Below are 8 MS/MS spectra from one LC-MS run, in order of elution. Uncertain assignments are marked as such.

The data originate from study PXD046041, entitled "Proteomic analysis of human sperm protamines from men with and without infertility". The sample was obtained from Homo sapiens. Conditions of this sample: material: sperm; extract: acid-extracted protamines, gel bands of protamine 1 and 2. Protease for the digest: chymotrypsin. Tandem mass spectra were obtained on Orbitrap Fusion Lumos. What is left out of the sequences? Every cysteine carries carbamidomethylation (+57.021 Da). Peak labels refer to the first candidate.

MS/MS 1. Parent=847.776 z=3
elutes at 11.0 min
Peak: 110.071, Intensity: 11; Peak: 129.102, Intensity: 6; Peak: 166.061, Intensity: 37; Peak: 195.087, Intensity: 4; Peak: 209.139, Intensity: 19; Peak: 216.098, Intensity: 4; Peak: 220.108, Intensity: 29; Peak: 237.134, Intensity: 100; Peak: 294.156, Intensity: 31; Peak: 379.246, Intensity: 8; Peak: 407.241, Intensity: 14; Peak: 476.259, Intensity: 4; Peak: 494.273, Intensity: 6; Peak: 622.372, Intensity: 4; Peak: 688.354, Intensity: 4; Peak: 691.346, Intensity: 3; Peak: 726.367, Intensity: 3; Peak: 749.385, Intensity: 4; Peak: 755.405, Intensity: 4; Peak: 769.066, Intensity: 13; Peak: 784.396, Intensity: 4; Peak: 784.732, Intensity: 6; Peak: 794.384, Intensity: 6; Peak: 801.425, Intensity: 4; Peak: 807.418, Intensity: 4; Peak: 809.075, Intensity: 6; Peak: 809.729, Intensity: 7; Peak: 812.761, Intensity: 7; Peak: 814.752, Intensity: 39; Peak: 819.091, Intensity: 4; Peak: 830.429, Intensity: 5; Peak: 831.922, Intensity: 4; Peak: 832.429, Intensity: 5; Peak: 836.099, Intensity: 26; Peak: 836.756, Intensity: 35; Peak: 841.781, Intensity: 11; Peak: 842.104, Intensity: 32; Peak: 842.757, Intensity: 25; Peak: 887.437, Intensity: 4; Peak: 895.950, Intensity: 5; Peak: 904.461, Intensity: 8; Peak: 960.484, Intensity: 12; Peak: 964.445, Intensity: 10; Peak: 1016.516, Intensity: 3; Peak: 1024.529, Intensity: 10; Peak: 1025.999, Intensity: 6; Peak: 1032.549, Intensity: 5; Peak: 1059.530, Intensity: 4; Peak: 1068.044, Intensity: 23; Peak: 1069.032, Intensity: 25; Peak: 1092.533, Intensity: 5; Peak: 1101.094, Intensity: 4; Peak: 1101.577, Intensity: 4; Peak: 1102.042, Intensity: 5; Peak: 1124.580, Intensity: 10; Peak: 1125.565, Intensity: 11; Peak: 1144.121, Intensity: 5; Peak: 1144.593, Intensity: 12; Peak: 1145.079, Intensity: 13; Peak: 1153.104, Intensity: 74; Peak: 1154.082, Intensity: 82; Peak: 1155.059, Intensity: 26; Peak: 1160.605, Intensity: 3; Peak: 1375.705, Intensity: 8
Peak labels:
110.071 → imm. H
195.087 → HG internal
209.139 → a2
216.098 → y2-H2O
237.134 → b2
294.156 → b3
379.246 → a4
407.241 → b4
476.259 → b5-H2O
494.273 → b5
622.372 → b6
688.354 → y14++
691.346 → y7
769.066 → y23+++
814.752 → y24+++
831.922 → y17++
832.429 → y17++ isotope
841.781 → p-H2O+++
842.104 → p-NH3+++
887.437 → y9-NH3
895.950 → y18++
904.461 → y9
960.484 → y19++
1024.529 → y20++
1032.549 → y10
1059.530 → y21-NH3++
1068.044 → y21++
1124.580 → y22++
1144.593 → y23-NH3++
1153.104 → y23++
1160.605 → y11
1375.705 → y14
Ranking:
- VHGLSKEQTSVSGAQKGRKQGGSQS (confidence 0.99)

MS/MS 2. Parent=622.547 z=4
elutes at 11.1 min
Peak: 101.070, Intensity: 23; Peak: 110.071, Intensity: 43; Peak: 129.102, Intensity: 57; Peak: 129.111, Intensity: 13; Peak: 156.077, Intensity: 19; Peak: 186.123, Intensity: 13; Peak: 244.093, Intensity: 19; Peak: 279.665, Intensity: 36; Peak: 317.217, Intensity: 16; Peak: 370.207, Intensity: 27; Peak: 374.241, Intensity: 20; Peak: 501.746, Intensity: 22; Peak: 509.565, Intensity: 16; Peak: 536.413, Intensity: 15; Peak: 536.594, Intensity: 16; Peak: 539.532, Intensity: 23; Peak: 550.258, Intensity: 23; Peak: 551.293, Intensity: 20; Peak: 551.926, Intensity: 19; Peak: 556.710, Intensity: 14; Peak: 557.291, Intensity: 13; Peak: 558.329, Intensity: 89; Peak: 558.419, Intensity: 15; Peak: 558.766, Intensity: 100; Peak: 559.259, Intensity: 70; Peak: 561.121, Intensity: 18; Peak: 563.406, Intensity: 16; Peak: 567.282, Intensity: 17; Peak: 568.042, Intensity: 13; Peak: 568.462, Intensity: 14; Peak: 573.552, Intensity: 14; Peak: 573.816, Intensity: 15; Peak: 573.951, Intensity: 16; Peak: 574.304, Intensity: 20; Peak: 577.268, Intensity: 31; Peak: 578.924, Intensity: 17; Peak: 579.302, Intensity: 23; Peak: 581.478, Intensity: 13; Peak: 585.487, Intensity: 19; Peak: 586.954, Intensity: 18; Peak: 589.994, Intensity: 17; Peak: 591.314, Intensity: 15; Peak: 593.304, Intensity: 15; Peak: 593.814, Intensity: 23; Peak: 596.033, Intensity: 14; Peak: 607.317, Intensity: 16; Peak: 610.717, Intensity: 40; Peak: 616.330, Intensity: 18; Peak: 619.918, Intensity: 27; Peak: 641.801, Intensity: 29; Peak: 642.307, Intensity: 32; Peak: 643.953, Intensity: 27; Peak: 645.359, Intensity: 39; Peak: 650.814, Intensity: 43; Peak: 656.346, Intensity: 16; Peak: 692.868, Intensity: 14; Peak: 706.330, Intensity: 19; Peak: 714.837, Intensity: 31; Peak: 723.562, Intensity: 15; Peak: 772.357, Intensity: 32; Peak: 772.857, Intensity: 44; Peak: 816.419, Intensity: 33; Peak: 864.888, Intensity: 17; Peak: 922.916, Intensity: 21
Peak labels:
101.070 → imm. Q
110.071 → imm. H
186.123 → b2
244.093 → QD internal
279.665 → y6++
317.217 → y3
370.207 → PSGK internal
374.241 → y4
501.746 → b10++
550.258 → b11-NH3++
558.329 → y6
558.766 → b11++
579.302 → b6
641.801 → b13-H2O++
642.307 → b13-NH3++
643.953 → b19+++
645.359 → y7
650.814 → b13++
706.330 → y21+++
714.837 → b14++
772.357 → b15++
772.857 → b15++ isotope
816.419 → y9
864.888 → b17++
Ranking:
- KGGQAHHGTQNPSQDQGNSPSGKGL (confidence 0.99)

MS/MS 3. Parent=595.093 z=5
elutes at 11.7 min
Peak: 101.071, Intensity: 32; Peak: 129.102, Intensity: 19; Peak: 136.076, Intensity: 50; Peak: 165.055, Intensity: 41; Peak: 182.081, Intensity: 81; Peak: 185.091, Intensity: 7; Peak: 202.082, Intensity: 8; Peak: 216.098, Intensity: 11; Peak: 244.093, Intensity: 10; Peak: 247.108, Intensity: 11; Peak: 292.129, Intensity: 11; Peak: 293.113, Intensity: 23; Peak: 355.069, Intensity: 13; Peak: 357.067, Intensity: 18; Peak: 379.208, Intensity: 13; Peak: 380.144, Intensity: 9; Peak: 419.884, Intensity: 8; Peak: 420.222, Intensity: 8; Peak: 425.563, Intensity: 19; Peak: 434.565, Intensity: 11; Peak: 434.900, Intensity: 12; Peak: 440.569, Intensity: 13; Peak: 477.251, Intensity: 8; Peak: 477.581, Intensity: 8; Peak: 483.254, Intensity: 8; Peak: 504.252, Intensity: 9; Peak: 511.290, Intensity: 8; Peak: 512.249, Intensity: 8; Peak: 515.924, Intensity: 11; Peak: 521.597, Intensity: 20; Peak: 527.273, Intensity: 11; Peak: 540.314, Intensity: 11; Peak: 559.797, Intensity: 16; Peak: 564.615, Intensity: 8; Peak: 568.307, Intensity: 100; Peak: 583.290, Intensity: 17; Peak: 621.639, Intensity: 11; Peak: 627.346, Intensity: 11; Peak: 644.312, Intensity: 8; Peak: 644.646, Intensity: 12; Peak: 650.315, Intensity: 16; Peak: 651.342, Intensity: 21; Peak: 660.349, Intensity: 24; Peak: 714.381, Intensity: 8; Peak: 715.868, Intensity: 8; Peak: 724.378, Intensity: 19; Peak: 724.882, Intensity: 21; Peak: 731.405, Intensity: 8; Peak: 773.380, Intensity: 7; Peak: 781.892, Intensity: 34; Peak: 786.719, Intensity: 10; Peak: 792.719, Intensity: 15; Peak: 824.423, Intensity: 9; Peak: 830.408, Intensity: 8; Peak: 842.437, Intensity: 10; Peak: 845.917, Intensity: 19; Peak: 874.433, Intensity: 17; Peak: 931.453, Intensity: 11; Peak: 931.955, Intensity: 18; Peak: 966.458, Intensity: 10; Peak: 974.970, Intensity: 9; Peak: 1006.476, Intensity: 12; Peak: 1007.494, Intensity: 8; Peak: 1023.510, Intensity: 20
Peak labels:
101.071 → imm. Q
136.076 → imm. Y
182.081 → y1
185.091 → PS internal
202.082 → NS internal
216.098 → SQ internal
244.093 → QD internal
292.129 → y2-H2O
293.113 → y2-NH3
379.208 → b11+++
380.144 → y3-NH3
440.569 → b13+++
483.254 → b14+++
511.290 → b10++
521.597 → b15+++
540.314 → PSGKGI internal
559.797 → b11-NH3++
568.307 → b11++
583.290 → b17+++
650.315 → b19+++
651.342 → b13-H2O++
660.349 → b13++
715.868 → b14-NH3++
724.378 → b14++
724.882 → b14++ isotope
773.380 → b23+++
781.892 → b15++
845.917 → b16++
874.433 → b17++
931.453 → b18++
931.955 → b18++ isotope
966.458 → b19-NH3++
974.970 → b19++
1006.476 → y10-NH3
1023.510 → y10
Ranking:
- KGGKAHRGTQNPSQDQGNSPSGKGISSQY (confidence 0.90)

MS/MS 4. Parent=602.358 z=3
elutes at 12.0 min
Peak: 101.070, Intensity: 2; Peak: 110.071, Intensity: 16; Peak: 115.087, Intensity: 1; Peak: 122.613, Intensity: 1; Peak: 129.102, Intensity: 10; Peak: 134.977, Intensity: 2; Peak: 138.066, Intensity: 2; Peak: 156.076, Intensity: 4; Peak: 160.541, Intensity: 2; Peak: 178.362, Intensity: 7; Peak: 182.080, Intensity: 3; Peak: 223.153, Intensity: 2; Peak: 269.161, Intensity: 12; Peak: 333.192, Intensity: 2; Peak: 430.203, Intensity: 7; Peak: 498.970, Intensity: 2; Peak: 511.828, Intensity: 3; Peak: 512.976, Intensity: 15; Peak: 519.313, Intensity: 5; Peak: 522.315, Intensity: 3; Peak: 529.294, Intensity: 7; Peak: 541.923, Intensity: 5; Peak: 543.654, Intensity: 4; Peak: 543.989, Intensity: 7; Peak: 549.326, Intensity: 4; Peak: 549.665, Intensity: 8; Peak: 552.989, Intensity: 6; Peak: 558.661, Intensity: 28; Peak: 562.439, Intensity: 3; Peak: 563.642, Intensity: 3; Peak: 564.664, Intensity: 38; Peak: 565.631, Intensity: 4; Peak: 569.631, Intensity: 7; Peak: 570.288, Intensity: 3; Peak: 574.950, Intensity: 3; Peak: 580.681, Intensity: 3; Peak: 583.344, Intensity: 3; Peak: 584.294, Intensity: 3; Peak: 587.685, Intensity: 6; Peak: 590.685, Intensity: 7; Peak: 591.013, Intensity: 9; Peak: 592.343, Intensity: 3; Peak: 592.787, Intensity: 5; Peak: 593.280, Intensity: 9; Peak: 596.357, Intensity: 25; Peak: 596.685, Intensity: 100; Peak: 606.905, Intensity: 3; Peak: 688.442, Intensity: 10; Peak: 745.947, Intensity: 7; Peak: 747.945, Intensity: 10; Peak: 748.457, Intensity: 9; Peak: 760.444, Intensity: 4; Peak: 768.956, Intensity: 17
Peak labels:
110.071 → imm. H
269.161 → y2
430.203 → b4
522.315 → y4
529.294 → b9++
549.665 → y13+++
596.357 → p-H2O+++
596.685 → p-NH3+++
688.442 → y11++
745.947 → y12++
760.444 → b13-NH3++
768.956 → b13++
Ranking:
- ASRDNKKTRIIPRHL (confidence 0.90)

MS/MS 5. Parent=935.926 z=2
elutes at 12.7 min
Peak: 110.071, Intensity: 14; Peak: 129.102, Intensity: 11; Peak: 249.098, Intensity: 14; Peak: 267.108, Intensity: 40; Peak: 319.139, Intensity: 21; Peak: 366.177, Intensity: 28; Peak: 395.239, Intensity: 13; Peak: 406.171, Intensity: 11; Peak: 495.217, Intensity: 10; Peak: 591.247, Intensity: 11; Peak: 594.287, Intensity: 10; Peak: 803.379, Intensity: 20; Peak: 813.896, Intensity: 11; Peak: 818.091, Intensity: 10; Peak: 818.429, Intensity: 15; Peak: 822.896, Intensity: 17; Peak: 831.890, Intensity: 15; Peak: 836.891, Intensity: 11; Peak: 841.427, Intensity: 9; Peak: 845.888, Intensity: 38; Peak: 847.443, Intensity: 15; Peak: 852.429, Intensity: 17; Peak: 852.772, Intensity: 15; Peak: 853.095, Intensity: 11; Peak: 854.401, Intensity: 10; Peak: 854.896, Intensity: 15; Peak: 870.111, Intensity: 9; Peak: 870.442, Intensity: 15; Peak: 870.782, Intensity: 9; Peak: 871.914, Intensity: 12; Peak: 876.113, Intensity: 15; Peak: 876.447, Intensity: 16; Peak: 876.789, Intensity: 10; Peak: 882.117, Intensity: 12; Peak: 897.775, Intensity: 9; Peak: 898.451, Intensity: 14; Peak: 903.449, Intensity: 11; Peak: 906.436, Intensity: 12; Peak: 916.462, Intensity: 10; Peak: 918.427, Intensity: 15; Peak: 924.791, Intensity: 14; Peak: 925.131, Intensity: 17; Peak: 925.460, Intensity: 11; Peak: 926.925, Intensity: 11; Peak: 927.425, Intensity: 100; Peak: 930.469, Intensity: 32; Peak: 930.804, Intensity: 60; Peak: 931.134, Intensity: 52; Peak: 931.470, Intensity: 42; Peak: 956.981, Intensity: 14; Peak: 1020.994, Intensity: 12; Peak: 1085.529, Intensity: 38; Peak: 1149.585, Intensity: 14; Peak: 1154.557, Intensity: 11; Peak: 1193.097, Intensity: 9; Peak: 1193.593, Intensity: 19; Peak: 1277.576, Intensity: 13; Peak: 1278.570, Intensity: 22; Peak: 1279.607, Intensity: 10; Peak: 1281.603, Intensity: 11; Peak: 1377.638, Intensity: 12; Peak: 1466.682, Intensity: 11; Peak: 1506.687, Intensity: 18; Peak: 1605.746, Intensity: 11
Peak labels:
110.071 → imm. H
249.098 → b2-H2O
267.108 → b2
319.139 → y2
366.177 → b3
406.171 → y3
495.217 → b4
591.247 → y5
594.287 → b5
926.925 → p-H2O++
1277.576 → y10
Ranking:
- EHVEVYERTHGQSHY (confidence 0.99)

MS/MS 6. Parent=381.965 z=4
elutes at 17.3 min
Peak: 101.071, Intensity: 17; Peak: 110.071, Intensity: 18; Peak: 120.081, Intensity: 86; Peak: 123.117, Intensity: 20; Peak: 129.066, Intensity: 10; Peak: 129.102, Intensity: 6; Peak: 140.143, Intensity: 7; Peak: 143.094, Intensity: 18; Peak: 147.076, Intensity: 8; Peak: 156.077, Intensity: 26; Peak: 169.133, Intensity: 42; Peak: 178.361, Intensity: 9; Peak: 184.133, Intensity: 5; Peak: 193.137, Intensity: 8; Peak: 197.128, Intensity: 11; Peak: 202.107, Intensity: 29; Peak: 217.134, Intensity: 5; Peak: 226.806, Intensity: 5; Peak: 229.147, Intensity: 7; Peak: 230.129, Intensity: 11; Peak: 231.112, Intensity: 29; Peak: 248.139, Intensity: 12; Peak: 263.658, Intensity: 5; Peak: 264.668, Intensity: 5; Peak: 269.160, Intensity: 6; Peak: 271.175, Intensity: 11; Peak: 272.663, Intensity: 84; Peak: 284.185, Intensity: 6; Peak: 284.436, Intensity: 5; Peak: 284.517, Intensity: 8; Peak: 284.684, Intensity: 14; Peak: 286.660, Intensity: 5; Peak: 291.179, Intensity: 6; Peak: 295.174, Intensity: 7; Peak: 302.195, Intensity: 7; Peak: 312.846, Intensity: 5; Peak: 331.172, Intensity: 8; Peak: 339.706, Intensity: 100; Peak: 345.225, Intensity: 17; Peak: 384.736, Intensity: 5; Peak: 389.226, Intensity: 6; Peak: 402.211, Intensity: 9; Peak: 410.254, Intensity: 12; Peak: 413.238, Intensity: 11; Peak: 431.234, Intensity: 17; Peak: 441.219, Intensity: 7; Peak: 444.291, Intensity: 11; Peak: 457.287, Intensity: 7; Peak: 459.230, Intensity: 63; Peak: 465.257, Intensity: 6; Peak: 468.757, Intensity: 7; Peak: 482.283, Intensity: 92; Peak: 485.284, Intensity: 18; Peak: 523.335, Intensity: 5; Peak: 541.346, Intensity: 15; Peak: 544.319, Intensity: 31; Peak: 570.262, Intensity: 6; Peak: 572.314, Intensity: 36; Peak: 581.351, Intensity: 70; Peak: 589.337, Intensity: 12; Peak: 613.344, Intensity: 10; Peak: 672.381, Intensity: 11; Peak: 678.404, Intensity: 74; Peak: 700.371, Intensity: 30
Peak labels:
101.071 → imm. Q
110.071 → imm. H
120.081 → imm. F
129.066 → AG internal
147.076 → a2
156.077 → y1
169.133 → PV-CO internal
197.128 → PV internal
226.806 → y6+++
269.160 → y2
286.660 → b6++
291.179 → y5++
331.172 → b3
339.706 → y6++
402.211 → b4
413.238 → y7++
431.234 → a5
441.219 → b5-H2O
459.230 → b5
465.257 → y4-NH3
468.757 → y8-NH3++
482.283 → y4
523.335 → PVGRI internal
544.319 → a6
572.314 → b6
581.351 → y5
672.381 → a7
678.404 → y6
700.371 → b7
Ranking:
- SSRAGLQFPVGRIH (confidence 0.90)

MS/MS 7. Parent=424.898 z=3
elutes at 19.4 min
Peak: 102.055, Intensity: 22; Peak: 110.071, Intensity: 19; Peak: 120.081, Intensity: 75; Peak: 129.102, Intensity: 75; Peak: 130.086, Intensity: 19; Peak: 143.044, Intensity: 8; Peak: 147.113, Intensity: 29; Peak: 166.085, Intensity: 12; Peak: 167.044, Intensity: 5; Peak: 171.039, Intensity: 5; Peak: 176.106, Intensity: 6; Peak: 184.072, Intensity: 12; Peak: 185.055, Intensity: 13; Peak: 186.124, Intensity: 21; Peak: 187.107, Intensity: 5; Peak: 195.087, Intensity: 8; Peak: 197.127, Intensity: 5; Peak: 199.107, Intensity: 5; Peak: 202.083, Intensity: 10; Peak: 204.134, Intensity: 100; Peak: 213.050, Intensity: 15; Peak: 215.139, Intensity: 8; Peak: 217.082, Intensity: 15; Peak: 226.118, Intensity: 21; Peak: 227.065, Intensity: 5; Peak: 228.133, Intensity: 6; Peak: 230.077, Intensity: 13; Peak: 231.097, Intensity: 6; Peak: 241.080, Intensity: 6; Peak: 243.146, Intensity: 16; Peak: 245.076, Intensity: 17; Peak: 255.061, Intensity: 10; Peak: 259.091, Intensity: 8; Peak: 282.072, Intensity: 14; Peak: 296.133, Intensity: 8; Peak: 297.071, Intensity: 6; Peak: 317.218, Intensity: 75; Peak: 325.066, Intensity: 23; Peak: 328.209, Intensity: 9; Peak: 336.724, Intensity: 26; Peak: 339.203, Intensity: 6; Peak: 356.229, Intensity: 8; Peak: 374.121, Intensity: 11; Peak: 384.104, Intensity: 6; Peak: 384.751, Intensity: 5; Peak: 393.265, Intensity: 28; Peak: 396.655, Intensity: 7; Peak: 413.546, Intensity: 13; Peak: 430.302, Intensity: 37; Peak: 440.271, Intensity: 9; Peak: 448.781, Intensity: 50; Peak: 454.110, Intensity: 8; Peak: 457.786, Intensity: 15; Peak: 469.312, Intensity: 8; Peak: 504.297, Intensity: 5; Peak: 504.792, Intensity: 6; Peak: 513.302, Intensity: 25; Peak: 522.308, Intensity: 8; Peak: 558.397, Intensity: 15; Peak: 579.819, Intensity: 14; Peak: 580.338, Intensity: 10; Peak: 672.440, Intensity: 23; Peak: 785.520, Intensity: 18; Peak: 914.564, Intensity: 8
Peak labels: -
Ranking: none found

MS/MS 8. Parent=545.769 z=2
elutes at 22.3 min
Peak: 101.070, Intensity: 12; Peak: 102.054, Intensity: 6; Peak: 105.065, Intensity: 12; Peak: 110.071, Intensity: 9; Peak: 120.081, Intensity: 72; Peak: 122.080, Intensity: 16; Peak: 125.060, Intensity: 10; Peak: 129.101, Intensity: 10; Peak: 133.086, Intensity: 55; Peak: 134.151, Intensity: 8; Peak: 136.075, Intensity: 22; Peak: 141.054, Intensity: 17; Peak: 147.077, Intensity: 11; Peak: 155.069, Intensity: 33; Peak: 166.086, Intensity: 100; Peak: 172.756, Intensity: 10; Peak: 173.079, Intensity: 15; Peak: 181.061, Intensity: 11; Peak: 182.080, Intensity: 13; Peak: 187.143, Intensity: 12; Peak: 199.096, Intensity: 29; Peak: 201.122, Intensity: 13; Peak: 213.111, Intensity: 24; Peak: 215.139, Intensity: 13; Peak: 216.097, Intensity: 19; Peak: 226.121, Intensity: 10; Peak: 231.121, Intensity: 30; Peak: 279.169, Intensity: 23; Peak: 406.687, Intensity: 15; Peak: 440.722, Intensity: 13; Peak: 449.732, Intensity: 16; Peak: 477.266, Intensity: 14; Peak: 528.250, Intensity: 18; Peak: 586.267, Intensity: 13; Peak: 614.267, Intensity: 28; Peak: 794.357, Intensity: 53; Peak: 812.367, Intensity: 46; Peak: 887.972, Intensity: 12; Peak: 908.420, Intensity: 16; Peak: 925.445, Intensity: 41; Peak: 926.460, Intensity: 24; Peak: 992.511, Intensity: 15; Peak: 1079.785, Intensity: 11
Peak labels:
101.070 → imm. Q
110.071 → imm. H
120.081 → imm. F
166.086 → y1
187.143 → TI-CO internal
215.139 → TI internal
216.097 → b2
279.169 → y2
406.687 → b8++
477.266 → y4
586.267 → a6
614.267 → b6
794.357 → b8-H2O
812.367 → b8
908.420 → b9-NH3
925.445 → b9
Ranking:
- SQGGHFPTIF (confidence 0.80)